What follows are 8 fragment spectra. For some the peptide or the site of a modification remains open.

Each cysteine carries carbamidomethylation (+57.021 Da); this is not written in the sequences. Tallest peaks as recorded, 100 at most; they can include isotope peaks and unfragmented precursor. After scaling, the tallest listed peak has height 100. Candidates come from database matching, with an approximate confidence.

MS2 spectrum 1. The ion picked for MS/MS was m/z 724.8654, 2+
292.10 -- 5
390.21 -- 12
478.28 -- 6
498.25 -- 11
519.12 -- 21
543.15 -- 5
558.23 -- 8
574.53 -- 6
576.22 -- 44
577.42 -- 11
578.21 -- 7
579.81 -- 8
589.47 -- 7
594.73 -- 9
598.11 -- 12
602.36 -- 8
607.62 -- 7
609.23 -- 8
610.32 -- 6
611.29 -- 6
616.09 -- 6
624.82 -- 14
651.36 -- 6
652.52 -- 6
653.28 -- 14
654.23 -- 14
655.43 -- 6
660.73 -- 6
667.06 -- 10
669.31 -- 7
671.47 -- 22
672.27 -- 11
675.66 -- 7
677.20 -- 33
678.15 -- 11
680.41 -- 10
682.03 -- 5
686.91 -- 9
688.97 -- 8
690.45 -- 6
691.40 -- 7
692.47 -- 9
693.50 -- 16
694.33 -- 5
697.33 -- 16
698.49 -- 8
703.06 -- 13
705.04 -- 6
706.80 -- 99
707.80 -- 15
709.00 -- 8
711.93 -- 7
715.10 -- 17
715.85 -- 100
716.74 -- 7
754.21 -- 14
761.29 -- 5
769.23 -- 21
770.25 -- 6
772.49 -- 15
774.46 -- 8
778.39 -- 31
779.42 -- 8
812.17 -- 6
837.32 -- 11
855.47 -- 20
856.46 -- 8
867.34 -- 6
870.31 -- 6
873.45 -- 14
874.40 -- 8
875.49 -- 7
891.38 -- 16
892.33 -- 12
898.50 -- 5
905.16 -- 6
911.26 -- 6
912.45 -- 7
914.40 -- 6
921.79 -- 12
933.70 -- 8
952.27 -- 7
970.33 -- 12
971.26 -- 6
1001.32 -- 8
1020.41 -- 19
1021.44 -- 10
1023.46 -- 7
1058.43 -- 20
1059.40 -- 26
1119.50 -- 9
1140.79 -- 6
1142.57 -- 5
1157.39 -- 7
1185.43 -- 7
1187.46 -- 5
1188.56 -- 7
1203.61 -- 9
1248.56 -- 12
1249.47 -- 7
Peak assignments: y3 +TNR 390.21, y4 +E 519.12, y5 +G 576.22, y6 +T 677.20, y7 +T 778.39, y8 +L 891.38, y9 +E 1020.41, y10 +V 1119.50, y11 +E 1248.56, y11++ 624.82, b6 671.47, b7 +T 772.49, b8 +T 873.45, b10 +GE 1059.40, y7-NH3 761.29, b6-H2O 653.28, b7-H2O 754.21, b8-H2O 855.47, b9-H2O 912.45, b11-H2O 1142.57, precursor-H2O++ 715.85, y5 iso1 577.42, y6 iso1 678.15, y7 iso1 779.42, b8-H2O iso1 856.46, y9 iso1 1021.44, y11 iso1 1249.47
Top hit: TVEVELTTGETNR - near certain
Modifications: none | Molecular formula: C59H101N17O25 | Theoretical neutral mass: 1447.7155 Da | Precursor mass error: +0.5 ppm

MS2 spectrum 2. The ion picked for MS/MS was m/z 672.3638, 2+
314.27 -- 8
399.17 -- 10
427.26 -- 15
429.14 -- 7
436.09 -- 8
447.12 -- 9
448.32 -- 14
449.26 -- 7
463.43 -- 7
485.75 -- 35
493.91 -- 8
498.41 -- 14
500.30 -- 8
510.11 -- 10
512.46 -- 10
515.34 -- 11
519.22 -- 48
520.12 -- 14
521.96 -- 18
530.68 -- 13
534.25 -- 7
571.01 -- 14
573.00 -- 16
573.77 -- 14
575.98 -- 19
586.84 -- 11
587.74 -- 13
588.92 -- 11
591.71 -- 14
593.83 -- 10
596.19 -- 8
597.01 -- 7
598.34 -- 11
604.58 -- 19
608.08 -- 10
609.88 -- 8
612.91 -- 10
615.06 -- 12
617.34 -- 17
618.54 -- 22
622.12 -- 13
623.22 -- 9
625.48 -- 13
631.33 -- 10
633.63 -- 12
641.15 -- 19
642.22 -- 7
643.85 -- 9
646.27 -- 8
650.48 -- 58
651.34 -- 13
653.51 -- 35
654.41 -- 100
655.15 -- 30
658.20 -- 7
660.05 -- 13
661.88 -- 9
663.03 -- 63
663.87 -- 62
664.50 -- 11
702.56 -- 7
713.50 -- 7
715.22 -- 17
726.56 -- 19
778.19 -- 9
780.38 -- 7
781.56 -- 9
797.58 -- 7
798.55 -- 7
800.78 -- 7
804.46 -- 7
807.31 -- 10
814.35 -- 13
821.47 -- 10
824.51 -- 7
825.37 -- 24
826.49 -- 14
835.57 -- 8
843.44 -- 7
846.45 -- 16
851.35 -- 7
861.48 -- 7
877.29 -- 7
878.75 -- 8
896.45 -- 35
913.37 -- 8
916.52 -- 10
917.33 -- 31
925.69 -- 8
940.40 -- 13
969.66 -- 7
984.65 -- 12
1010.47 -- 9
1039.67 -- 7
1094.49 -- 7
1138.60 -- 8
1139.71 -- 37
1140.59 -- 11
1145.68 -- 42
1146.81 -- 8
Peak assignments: y3 +N[Deamidated]KW 448.32, y4 +A 519.22, y5 +V 618.54, y7 +DI 846.45, y8 +A 917.33, y10 +DL 1145.68, b3 +VVD 314.27, b4 +L 427.26, b5 +A 498.41, b7 +DI 726.56, b8 +V 825.37, b9 +A 896.45, b11 +N[Deamidated]K 1139.71, y6-H2O 713.50, a8 797.58, precursor-H2O++ 663.03, y4 iso1 520.12, b8 iso1 826.49, b11 iso1 1140.59, y10 iso1 1146.81
Top hit: VVDLADIVAN[Deamidated]KW - likely

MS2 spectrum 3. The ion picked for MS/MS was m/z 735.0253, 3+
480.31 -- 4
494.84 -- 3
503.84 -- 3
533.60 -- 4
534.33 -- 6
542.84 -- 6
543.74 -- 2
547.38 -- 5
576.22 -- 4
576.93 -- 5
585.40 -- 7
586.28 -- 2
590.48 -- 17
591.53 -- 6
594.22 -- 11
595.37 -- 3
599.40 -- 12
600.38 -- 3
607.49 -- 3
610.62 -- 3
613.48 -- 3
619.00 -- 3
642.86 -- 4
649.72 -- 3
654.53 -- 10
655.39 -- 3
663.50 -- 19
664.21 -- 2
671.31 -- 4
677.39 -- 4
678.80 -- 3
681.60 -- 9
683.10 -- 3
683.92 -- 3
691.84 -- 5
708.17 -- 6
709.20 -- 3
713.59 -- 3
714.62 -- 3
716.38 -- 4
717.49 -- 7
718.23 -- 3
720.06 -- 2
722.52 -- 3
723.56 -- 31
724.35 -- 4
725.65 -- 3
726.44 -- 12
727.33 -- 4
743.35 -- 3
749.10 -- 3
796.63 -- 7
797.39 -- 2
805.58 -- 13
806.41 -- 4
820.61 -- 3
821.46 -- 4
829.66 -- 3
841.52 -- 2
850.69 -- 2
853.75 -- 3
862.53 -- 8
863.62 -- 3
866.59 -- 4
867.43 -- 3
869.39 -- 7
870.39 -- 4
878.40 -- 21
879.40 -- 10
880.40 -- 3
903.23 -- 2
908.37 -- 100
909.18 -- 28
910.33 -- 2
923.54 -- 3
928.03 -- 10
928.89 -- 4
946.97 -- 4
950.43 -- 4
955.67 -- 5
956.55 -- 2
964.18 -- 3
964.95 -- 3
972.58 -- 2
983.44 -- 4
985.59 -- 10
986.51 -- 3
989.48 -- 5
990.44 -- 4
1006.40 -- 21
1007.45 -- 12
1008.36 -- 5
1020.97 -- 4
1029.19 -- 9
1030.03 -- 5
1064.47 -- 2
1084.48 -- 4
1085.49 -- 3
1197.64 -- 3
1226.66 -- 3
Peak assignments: y4 594.22, y6 +NL 821.46, y7 +G 878.40, y8 +Q 1006.40, b8 869.39, b9 +N 983.44, b10 +T 1084.48, b11 +L 1197.64, b11++ 599.40, b12++ +Q 663.50, b15++ +GNL 805.58, b16++ +N 862.53, b18++ +WM[Oxidation] 1029.19, b11-H2O++ 590.48, b12-H2O++ 654.53, y4 iso1 595.37, b8 iso1 870.39, y7 iso1 879.40, y8 iso1 1007.45, b10 iso1 1085.49
Top hit: FLGHN[Deamidated]GEINTLQGNLNWM[Oxidation]K - very likely
Modifications: deamidation on N5 and oxidation on M18 | Molecular formula: C97H147N27O30S | Theoretical neutral mass: 2202.0528 Da | Precursor mass error: +0.6 ppm

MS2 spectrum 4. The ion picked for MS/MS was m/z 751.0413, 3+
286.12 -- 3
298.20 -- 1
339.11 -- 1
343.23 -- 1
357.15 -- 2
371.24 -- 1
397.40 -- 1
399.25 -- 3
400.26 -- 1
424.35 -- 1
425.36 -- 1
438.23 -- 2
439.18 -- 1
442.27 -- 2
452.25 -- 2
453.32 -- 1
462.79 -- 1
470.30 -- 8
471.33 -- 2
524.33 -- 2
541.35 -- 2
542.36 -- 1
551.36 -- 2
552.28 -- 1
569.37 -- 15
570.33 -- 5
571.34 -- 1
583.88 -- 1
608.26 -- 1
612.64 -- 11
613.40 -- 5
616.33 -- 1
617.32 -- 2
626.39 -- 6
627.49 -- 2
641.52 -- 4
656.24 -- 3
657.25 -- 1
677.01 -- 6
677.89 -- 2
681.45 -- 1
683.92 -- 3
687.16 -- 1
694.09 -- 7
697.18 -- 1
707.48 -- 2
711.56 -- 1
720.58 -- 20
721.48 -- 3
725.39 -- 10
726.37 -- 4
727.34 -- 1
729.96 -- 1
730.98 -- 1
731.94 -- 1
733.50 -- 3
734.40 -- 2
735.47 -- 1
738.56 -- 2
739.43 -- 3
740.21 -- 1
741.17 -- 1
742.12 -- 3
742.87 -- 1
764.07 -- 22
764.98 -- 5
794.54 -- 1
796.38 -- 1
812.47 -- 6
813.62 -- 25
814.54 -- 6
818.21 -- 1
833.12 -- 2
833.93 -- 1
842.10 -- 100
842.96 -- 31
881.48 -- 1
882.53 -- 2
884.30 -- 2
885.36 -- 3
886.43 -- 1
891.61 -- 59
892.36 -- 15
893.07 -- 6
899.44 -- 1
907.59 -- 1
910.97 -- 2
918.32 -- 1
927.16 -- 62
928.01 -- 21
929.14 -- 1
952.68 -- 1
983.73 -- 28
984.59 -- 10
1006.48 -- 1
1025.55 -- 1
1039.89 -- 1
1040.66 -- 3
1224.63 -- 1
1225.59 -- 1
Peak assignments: none
Top hit: unknown

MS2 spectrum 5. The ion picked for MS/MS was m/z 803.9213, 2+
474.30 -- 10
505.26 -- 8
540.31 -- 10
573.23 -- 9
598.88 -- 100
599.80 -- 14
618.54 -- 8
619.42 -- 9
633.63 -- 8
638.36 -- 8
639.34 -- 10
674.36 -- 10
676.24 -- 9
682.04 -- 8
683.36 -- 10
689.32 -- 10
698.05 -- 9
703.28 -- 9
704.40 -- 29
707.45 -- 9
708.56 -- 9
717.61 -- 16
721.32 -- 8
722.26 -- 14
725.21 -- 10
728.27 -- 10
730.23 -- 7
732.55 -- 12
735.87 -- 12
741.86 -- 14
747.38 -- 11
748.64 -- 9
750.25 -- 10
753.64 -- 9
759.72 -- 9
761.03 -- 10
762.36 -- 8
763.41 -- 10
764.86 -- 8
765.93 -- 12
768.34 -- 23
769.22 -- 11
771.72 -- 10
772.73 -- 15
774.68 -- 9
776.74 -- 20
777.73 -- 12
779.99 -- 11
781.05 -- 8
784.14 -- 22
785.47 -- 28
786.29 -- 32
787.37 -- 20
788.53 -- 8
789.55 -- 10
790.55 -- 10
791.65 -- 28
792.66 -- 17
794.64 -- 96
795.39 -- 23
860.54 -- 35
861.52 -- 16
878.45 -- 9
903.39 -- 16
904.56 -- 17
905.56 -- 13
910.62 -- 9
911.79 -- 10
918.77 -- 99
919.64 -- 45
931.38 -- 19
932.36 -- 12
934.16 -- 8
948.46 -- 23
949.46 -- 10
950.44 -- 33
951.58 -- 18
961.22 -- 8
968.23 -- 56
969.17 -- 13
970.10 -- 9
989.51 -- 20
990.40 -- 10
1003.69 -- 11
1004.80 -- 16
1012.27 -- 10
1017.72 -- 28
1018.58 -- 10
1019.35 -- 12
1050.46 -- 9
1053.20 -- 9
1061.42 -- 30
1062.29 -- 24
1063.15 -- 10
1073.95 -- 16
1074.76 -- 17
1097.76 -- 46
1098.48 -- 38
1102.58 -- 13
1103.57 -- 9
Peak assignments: none
Top hit: unknown

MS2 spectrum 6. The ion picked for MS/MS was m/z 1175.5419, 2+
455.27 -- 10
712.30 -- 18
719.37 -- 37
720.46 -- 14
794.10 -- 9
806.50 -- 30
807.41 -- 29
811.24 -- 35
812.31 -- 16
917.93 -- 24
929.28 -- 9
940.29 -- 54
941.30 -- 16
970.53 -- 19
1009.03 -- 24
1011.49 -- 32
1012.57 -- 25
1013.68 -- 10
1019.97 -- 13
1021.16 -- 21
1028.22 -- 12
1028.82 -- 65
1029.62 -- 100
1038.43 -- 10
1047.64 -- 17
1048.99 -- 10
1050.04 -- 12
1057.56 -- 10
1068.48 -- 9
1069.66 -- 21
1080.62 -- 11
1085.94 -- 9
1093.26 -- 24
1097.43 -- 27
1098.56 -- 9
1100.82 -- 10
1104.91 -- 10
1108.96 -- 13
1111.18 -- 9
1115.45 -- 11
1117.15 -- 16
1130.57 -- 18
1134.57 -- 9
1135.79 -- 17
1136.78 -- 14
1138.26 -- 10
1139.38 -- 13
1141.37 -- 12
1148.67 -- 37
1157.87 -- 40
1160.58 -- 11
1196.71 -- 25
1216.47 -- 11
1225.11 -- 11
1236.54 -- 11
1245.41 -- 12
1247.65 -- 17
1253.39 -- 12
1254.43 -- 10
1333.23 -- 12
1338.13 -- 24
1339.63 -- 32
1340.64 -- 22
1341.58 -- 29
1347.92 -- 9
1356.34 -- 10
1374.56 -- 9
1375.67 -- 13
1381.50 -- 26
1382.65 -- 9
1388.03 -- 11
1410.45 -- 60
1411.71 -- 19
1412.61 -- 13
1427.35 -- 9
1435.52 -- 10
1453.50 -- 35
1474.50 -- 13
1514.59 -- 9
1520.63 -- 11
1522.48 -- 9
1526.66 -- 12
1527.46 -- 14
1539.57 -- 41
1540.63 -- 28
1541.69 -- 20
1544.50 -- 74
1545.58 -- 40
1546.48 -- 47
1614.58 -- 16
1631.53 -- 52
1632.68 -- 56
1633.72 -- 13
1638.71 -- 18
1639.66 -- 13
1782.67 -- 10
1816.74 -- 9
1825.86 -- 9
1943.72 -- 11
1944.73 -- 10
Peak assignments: y7 719.37, y8 +S 806.50, y10 +QY 1097.43, y13 +GGQ 1339.63, y14 +A 1410.45, y15 +E 1539.57, y16 +V 1638.71, b5 455.27, b7 +AW 712.30, b8 +V 811.24, b9 +E 940.29, b10 +A 1011.49, b11 +G 1068.48, b13 +GQ 1253.39, b14 +Q 1381.50, b15 +Y 1544.50, b16 +S 1631.53, b19 +PSQ 1943.72, b8-NH3 794.10, b15-H2O 1526.66, b15-NH3 1527.46, b16-NH3 1614.58, y7 iso1 720.46, b8 iso1 812.31, b9 iso1 941.30, b10 iso1 1012.57, y10 iso1 1098.56, b13 iso1 1254.43, y13 iso1 1340.64, b14 iso1 1382.65, y15 iso1 1540.63, b15 iso1 1545.58, b16 iso1 1632.68, y16 iso1 1639.66, b19 iso1 1944.73
Top hit: APNGDAWVEAGGQQYSPSQIGAF - near certain
Modifications: none | Molecular formula: C104H148N28O35 | Theoretical neutral mass: 2349.0662 Da | Precursor mass error: +1.3 ppm

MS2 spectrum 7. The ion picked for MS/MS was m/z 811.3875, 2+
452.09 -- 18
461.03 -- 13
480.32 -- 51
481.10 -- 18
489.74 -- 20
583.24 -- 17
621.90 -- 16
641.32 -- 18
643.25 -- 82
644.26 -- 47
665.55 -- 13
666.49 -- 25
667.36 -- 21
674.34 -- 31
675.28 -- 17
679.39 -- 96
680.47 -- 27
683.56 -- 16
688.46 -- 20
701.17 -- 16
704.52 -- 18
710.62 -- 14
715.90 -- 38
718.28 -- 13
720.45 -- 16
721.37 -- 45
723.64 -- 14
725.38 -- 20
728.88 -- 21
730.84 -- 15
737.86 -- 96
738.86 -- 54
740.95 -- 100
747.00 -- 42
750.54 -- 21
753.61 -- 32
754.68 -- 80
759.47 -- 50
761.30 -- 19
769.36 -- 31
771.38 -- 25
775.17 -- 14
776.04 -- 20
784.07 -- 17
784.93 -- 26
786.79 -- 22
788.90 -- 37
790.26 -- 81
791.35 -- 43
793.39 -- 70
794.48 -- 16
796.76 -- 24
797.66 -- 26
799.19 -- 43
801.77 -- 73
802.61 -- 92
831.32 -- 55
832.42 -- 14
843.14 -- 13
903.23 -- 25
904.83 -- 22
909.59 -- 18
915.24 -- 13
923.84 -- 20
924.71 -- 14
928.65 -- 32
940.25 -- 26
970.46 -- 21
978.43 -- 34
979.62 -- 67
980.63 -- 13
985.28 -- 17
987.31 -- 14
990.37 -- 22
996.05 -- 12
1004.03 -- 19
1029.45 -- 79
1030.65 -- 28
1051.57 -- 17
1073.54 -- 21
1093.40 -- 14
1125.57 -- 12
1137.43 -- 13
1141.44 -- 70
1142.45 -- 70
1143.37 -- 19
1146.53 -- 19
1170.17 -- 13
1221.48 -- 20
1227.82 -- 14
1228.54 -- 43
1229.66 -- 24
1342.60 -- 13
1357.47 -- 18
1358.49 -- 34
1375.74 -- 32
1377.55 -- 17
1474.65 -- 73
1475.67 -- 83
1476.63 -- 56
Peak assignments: y4 480.32, y5 +Y 643.25, y6 +F 790.26, b6 718.28, b7 +I 831.32, b8 +F 978.43, b9 +Y 1141.44, b10 +S 1228.54, b12 +FV 1474.65, b11-H2O 1357.47, precursor-H2O++ 801.77, y6 iso1 791.35, b7 iso1 832.42, b10 iso1 1229.66
Top hit: QELAEM[Oxidation]IFYSFVQ via the M+1 peak - near certain
Modifications: oxidation on M6 | Molecular formula: C75H109N15O23S | Theoretical neutral mass: 1619.7541 Da

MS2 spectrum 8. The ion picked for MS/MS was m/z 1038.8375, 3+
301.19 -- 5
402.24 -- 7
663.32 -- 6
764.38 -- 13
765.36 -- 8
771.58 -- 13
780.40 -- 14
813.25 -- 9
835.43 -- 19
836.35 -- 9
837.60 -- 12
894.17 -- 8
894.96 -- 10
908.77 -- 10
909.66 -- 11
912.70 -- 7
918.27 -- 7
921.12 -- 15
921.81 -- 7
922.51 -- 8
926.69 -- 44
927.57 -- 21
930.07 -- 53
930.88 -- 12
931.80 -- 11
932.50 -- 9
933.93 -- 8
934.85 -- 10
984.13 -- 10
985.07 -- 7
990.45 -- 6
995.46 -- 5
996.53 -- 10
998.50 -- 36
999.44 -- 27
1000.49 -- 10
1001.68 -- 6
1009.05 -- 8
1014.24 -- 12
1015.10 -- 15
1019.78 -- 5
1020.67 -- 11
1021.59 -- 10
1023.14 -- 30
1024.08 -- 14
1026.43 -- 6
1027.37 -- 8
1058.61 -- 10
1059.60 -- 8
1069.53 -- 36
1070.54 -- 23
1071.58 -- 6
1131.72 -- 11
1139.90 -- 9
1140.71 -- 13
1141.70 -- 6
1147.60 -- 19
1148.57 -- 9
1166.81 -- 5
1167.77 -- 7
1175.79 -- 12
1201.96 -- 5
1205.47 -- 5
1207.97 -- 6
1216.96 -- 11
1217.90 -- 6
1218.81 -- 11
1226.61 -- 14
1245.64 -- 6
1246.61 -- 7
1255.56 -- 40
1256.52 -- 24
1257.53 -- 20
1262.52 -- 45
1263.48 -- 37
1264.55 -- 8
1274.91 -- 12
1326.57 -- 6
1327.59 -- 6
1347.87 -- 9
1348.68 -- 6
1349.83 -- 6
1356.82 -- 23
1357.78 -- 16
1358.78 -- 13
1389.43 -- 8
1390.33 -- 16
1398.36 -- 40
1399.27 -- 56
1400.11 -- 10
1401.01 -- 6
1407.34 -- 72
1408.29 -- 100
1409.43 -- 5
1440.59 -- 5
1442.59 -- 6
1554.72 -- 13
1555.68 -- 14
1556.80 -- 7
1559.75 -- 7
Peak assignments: y3 +PGK 301.19, y4 +T 402.24, y6 +NF 663.32, y7 +T 764.38, y8 +A 835.43, y9 +Y 998.50, y10 +A 1069.53, y11 +W 1255.56, y12 +A 1326.57, y13 +N 1440.59, y14 +N 1554.72, y17++ +PTV 926.69, y18++ +D 984.13, y22++ 1201.96, b11 1147.60, b12 +D 1262.52, b15 +PTV 1559.75, b15++ 780.40, b16++ +N 837.60, b18++ +NA 930.07, b19++ +W 1023.14, b21++ +AY 1139.90, b22++ +A 1175.79, b25++ +TNF 1356.82, b26++ +T 1407.34, b14-H2O 1442.59, b15-H2O++ 771.58, b18-H2O++ 921.12, b25-H2O++ 1347.87, b26-H2O++ 1398.36, b20++ or b10-H2O 1058.61, y8 iso1 836.35, y9 iso1 999.44, y10 iso1 1070.54, b11 iso1 1148.57, y11 iso1 1256.52, b12 iso1 1263.48, y12 iso1 1327.59, y14 iso1 1555.68
Top hit: GPIENLSDHLADPTVNNAWAYATNFTPGK via the M+1 peak - near certain
Modifications: none | Molecular formula: C139H205N37O45 | Theoretical neutral mass: 3112.4890 Da

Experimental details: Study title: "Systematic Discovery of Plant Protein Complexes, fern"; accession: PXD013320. Sample origin: Ceratopteris richardii. Enzymatic digestion was performed using trypsin. Instrument used: Orbitrap Fusion. Fragment m/z values are accurate only to about 0.5.